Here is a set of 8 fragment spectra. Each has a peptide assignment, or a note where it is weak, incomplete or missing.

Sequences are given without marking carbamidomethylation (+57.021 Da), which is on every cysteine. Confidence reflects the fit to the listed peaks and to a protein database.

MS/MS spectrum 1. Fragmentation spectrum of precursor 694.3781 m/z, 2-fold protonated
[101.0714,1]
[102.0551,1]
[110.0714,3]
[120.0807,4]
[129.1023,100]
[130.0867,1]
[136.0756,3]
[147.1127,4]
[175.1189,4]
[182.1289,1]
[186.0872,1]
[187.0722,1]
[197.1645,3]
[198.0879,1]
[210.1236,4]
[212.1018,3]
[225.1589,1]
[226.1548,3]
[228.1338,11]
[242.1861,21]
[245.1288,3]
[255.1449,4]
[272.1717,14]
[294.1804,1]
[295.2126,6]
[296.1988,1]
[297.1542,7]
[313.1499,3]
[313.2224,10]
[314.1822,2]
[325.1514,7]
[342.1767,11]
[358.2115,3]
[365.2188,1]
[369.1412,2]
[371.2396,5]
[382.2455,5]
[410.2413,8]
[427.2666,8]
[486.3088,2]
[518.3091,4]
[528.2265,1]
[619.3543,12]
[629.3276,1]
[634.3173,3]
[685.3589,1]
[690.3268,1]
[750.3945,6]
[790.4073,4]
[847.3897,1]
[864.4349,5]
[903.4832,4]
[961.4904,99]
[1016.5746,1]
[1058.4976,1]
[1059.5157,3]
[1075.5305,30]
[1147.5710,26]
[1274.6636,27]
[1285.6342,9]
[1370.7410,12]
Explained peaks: 120.08 = imm F, 175.12 = y1, 186.09 = internal AN, 212.10 = internal NP, 225.16 = b2-NH3, 242.19 = b2, 255.14 = y2-NH3, 272.17 = y2, 295.21 = b3-H2O, 296.20 = b3-NH3, 313.22 = b3, 314.18 = internal KAN, 371.24 = y3, 410.24 = b4-NH3, 427.27 = b4, 518.31 = y4, 619.35 = y5, 629.33 = y11-NH3²⁺, 690.33 = internal PNMTFV, 750.39 = y6, 864.43 = y7, 961.49 = y8, 1058.50 = y9-NH3, 1075.53 = y9, 1274.66 = y11
Candidate: LKANPNMTFVPR [0.99]
Modifications: none
Formula: C62H102N18O16S
Calculated mass: 1386.7442 Da
Precursor error: -1.8 ppm
Matched intensity: 53%
Backbone bonds with an ion: 11 of 11
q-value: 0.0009
Cleavage: one end was not made by the enzyme
Order not fixed by the main ion series: none

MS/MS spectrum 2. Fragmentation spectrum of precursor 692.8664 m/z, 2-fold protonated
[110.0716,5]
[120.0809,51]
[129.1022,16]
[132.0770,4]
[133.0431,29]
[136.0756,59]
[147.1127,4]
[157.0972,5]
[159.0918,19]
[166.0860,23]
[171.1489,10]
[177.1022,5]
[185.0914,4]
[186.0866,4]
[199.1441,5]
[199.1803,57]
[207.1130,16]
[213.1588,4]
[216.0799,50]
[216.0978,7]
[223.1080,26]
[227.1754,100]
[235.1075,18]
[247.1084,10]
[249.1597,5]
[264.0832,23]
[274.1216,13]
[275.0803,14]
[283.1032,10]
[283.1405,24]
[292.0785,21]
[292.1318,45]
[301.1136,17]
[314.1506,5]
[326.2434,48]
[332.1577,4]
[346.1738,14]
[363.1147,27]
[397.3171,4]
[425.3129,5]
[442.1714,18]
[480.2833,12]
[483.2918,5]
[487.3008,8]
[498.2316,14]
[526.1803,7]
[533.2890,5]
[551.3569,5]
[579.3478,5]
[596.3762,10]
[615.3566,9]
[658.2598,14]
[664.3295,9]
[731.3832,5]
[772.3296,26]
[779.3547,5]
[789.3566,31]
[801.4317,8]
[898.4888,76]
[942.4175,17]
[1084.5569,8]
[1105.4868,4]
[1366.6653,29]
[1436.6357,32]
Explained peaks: 133.04 = imm C(cam), 199.18 = a2, 227.18 = b2, 274.12 = y2-H2O, 283.14 = internal NPA, 292.13 = y2, 326.24 = b3, 397.32 = a4, 425.31 = b4, 498.23 = internal PANTN, 579.35 = b6-NH3, 596.38 = b6, 658.26 = internal PANTNC, 772.33 = y7-NH3, 789.36 = y7, 942.42 = y9-H2O
Candidate: ILVVGNPANTNCL [0.85]
Modifications: only the fixed ones
Formula: C59H101N17O19S
Calculated mass: 1383.7180 Da
Precursor error: +0.2 ppm
Matched intensity: 38%
Backbone bonds with an ion: 5 of 12
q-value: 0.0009
Cleavage: one end was not made by the enzyme
Order not fixed by the main ion series: G5-N6, P7-N11, C12-L13

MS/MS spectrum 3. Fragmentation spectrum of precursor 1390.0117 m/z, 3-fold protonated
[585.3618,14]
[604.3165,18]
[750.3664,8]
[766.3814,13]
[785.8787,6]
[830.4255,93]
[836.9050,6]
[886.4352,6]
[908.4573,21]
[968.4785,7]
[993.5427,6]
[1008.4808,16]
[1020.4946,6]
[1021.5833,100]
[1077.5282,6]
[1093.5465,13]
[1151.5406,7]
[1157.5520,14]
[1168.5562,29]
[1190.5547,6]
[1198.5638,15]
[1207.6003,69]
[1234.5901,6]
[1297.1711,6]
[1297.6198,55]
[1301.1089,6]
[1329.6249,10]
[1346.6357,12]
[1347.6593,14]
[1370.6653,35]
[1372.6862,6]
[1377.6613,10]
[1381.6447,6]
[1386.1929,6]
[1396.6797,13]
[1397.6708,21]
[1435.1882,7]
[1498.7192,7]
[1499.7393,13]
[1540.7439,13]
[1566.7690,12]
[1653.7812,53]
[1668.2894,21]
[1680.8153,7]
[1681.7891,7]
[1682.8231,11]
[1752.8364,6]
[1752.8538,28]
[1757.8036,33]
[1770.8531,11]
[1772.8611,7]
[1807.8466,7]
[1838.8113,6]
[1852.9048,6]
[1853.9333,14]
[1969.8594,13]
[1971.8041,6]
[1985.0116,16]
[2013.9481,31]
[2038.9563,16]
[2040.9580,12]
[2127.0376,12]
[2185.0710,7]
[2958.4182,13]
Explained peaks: 766.38 = b6, 785.88 = b14²⁺, 830.43 = y7, 908.46 = b8, 1151.54 = y10-NH3, 1168.56 = y10, 1198.56 = b22-H2O²⁺, 1207.60 = b11, 1234.59 = b23-NH3²⁺, 1370.67 = b12, 1396.68 = y12, 1566.77 = y14, 1653.78 = b15-H2O, 1668.29 = b31²⁺, 1680.82 = y15, 1752.85 = b16-H2O, 1770.85 = b16, 1852.90 = y17, 2013.95 = b18, 2038.96 = y19, 2127.04 = b19, 2958.42 = y27
Candidate: RHETLEAAIADYAETVNELGETANGLVESNHPESEQIK via the M+3 peak [0.85]; else RHETLEAAIADYAETVNELGETAN[Deamidated]GLVESNHPESEQIK via the M+2 peak [0.05]
Modifications: none
Formula: C176H278N50O67
Calculated mass: 4163.9883 Da
Matched intensity: 48%
Backbone bonds with an ion: 14 of 37
Order not fixed by the main ion series: R1-E6, I9-D11, A13-E14, T15-V16, N17-E18, G20-E21, T22-A23, G25-L26, V27-E28, S29-H31, P32-K38

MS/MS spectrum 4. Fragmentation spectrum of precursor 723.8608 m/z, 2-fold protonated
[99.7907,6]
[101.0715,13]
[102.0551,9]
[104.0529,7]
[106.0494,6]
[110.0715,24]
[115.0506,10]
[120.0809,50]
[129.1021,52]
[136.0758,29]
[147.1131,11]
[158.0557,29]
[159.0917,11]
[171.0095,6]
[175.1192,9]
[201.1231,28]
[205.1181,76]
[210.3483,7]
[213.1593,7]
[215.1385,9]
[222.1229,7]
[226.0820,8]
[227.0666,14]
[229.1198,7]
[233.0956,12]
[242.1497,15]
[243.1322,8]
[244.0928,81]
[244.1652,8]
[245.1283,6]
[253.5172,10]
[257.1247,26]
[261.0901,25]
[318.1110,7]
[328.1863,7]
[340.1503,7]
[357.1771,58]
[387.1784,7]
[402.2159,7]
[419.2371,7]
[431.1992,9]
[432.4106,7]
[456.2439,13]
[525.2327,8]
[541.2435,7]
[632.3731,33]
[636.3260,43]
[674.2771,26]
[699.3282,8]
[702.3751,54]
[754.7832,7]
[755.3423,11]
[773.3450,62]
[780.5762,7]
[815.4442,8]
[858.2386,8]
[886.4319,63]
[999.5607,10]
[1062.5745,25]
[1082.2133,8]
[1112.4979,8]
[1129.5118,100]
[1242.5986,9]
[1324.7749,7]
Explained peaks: 101.07 = imm Q, 102.06 = imm E, 104.05 = imm M, 106.05 = y1, 205.12 = y2, 233.10 = a2, 261.09 = b2, 318.11 = b3, 328.19 = internal DVI, 357.18 = internal LQD, 431.20 = b4, 456.24 = internal LQDV, 541.24 = b5-H2O, 674.28 = b6, 755.34 = b7-H2O, 773.35 = b7, 886.43 = b8, 1112.50 = b10-NH3, 1129.51 = b10, 1242.60 = b11
Candidate: MEGLQDVIQDIVS [0.99]
Modifications: none
Formula: C61H103N15O23S
Calculated mass: 1445.7072 Da
Precursor error: -0.1 ppm
Matched intensity: 42%
Backbone bonds with an ion: 9 of 12
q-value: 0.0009
Cleavage: one end was not made by the enzyme
Order not fixed by the main ion series: M1-E2, Q5-D6, Q9-D10

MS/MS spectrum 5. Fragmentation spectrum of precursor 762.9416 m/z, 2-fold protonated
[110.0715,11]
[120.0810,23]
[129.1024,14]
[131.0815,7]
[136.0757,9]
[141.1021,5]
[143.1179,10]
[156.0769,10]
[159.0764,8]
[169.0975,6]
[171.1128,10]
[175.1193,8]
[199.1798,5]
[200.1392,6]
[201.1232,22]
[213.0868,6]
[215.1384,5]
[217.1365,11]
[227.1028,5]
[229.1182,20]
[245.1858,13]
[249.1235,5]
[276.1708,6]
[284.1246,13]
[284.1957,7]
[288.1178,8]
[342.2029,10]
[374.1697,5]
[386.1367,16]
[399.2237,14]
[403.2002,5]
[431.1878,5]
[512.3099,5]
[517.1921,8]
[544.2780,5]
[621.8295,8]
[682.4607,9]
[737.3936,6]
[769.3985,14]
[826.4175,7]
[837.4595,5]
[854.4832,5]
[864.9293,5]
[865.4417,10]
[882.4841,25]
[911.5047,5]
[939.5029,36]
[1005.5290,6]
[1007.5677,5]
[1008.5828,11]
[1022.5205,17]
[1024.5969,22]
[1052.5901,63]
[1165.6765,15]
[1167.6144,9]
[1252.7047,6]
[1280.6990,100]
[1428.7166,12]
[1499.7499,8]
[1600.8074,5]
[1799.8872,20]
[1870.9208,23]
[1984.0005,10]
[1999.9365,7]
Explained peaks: 110.07 = imm H, 120.08 = imm F, 143.12 = internal IG-CO, 171.11 = internal IG, 201.12 = internal LD-CO, 229.12 = internal LD, 245.19 = y2, 276.17 = b2, 284.20 = internal IIG, 342.20 = y3-H2O, 399.22 = internal GILD, 769.40 = b6, 854.48 = a7, 882.48 = b7, 911.50 = a8, 939.50 = b8, 1024.60 = a9, 1052.59 = b9, 1165.68 = b10, 1252.70 = a11, 1280.70 = b11
Candidate: FKHENIIGILDII [0.99]
Modifications: none
Formula: C72H117N17O19
Calculated mass: 1523.8712 Da
Precursor error: -1.6 ppm
Matched intensity: 55%
Backbone bonds with an ion: 7 of 12
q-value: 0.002
Cleavage: one end was not made by the enzyme
Order not fixed by the main ion series: F1-K2, H3-I6

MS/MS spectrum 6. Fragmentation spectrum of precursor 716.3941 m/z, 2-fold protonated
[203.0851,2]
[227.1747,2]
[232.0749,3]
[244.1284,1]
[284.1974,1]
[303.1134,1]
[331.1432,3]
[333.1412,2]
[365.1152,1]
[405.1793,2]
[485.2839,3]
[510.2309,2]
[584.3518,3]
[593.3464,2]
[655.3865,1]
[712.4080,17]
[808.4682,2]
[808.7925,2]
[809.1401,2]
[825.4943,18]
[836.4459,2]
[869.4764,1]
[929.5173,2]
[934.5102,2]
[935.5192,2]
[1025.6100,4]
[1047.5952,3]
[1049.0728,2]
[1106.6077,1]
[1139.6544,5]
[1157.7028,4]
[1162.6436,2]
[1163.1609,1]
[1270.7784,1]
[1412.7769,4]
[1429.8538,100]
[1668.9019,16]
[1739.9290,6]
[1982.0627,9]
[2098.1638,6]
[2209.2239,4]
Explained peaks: 284.20 = internal ILG, 405.18 = b4, 485.28 = y5, 584.35 = y6, 655.39 = y7, 712.41 = y8, 808.47 = y9-NH3, 825.49 = y9, 1025.61 = y11
Candidate: FGAESILGAVGGPVR via the M+2 peak [0.90]
Modifications: none
Formula: C64H104N18O19
Calculated mass: 1428.7725 Da
Matched intensity: 21%
Backbone bonds with an ion: 6 of 14
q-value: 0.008
Order not fixed by the main ion series: F1-E4, S5-I6, G11-R15

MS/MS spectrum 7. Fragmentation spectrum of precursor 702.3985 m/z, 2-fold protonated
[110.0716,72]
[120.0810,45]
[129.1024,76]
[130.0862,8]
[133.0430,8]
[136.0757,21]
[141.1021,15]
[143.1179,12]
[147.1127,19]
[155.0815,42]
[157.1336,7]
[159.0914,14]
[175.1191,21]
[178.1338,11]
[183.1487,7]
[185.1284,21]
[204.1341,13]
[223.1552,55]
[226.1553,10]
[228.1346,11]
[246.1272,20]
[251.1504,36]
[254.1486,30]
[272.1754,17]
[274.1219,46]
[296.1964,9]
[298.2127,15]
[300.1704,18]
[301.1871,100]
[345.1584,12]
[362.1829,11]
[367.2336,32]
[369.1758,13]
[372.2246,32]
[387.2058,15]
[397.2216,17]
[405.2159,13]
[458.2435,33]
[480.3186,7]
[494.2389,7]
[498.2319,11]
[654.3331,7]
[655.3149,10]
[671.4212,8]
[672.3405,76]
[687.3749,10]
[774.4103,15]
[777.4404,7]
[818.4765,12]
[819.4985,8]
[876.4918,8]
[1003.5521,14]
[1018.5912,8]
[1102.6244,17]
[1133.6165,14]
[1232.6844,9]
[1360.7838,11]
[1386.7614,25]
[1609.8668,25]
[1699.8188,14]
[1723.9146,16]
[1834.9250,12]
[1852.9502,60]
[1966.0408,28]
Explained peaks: 120.08 = imm F, 129.10 = y1-H2O, 130.09 = y1-NH3, 147.11 = y1, 204.13 = y2, 254.15 = b2-NH3, 301.19 = y3, 369.18 = b3-NH3, 372.22 = y4, 818.48 = y8, 1018.59 = y10, 1133.62 = y11, 1232.68 = y12
Candidate: [Carbamyl]-KVDSLFSVIAPGK [0.55]; else K[Carbamyl]VDSLFSVIAPGK [0.30]

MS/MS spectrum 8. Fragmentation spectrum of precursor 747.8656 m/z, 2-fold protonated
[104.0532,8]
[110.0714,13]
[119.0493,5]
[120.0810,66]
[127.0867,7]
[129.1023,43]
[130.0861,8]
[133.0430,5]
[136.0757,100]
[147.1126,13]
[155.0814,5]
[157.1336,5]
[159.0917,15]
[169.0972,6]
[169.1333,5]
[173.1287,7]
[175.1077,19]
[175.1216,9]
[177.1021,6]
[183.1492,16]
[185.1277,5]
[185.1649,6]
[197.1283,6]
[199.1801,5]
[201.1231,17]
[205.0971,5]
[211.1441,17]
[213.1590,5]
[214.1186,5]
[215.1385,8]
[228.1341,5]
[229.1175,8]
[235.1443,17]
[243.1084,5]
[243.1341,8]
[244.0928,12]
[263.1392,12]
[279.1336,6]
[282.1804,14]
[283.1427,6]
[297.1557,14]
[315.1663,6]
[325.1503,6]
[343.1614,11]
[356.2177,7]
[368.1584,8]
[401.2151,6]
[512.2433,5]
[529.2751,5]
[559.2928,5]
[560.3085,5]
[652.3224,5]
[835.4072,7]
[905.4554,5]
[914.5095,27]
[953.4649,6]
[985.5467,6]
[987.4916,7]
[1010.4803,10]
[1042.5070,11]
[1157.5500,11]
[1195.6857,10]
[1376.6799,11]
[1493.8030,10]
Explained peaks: 120.08 = imm F, 136.08 = imm Y, 175.11 = y2, 214.12 = internal GGV, 244.09 = b3, 315.17 = a4, 325.15 = b4-H2O, 343.16 = b4, 368.16 = internal GFY, 401.22 = internal PVGF, 953.46 = b11, 1010.48 = b12, 1157.55 = b13
Candidate: EGGVVSGNGPVGFYVG [0.75]

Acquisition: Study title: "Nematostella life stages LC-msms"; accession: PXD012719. The origin of the sample is Nematostella vectensis. Protease: trypsin. The instrument was Q Exactive. Peaks come from MaxQuant's processed lists, in which most multiply charged fragments are given as 1+.